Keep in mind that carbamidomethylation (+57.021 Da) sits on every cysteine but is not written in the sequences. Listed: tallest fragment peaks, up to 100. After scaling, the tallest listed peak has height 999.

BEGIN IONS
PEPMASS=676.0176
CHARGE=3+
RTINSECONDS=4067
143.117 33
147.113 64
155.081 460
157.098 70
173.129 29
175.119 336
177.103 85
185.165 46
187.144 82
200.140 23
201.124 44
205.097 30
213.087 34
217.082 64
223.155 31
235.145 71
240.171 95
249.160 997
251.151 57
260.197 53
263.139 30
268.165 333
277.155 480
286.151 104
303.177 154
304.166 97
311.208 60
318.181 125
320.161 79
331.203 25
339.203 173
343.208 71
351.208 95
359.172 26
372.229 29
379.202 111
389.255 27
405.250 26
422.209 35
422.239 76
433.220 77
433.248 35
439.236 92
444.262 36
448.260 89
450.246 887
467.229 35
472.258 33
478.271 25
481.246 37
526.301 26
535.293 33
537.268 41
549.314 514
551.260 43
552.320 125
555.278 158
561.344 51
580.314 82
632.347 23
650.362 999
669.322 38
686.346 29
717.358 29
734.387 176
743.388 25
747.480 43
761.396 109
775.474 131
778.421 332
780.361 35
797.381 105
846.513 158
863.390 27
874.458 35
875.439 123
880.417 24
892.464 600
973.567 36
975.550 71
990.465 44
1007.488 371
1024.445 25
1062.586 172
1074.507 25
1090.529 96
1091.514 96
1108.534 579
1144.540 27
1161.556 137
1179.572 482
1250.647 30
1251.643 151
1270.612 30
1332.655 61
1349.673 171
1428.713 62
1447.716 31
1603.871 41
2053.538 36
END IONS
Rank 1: LYVGFPGLATDNQTVFQR
Match probability: 0.99
Elemental formula: C93H140N24O27; Calculated mass: 2025.0320 Da; Matched intensity: 76%; Bond coverage: 15 of 17; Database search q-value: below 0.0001; Protein's organism: Schistosoma mansoni; Precursor neutral mass: 2025.031 Da; Residues whose order the peaks leave open: L1-Y2, V3-G4
Peak annotations:
y5	650.362
a2	249.160
y3	450.246
y7	892.464
y9	1108.534
y4	549.314
y10	1179.572
b2	277.155
internal PG	155.081
y8	1007.488
y1	175.119
internal PGL	268.165
y6	778.421
b7	734.387
internal PGLA	339.203
y12	1349.673
internal PGLATD	555.278
y2	303.177
y10-H2O	1161.556
a5	552.320
y6-NH3	761.396
y2-NH3	286.151
internal VGF	304.166
y9-NH3	1091.514
y9-H2O	1090.529
internal GF-CO	177.103
b5	580.314
internal YVG	320.161
y3-NH3	433.220
internal YV-CO	235.145
internal VG	157.098
internal TD	217.082
y13-H2O	1428.713
y12-NH3	1332.655
internal TV	201.124
y8-NH3	990.465
internal YVGF	467.229
b4	433.248
y7-H2O	874.458
internal GF	205.097
internal YV	263.139
internal TV-CO	173.129
a4	405.250
internal GFPG	359.172
y5-H2O	632.347

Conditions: Organism(s): Schistosoma mansoni. Experimental condition: material: esophageal fragment; time: adult, 45 days after mouse infection. Digested with trypsin.